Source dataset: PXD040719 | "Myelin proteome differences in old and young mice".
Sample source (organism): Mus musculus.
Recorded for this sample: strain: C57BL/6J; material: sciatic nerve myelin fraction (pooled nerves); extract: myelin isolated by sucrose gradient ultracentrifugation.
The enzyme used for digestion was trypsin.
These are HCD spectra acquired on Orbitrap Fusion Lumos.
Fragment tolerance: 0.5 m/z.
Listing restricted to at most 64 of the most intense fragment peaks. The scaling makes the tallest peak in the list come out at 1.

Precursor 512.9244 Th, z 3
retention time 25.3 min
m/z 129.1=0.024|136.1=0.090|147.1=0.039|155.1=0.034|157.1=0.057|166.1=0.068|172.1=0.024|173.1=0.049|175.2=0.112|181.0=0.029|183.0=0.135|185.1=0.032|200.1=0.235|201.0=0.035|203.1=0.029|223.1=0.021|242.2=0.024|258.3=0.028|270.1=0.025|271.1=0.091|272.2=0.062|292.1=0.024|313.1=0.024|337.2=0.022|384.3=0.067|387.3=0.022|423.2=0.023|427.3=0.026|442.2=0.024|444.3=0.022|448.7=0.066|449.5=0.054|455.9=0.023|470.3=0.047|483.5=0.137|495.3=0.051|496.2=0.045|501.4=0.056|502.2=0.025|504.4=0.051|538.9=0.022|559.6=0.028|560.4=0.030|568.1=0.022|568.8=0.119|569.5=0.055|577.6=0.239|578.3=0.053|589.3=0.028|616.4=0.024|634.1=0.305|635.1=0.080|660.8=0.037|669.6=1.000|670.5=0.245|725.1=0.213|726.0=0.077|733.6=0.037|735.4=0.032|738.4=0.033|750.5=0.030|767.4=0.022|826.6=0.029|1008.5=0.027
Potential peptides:
1. AQALQEECGYLRR, high
Modified residues: none; Monoisotopic mass: 1535.7515 Da; Precursor error: -0.1 ppm; Cleavages seen: 6 of 12; Order not shown by the fragments: A1-Q2, Q5-E7, C8-Y10, L11-R12
Labelled peaks: 175.2 (y(1)), 444.3 (y(3)), 767.4 (y(6)), 577.6 (y(9)^2+), 634.1 (y(10)^2+), 669.6 (y(11)^2+), 200.1 (b(2)), 271.1 (b(3)), 427.3 (y(3)-17), 483.5 (y(12)-18^3+), 183.0 (b(2)-17), 495.3 (b(5)-17), 172.1 (a(2)), 568.8 (y(9)-17^2+ or y(9)-18^2+), 136.1 (imm(Y))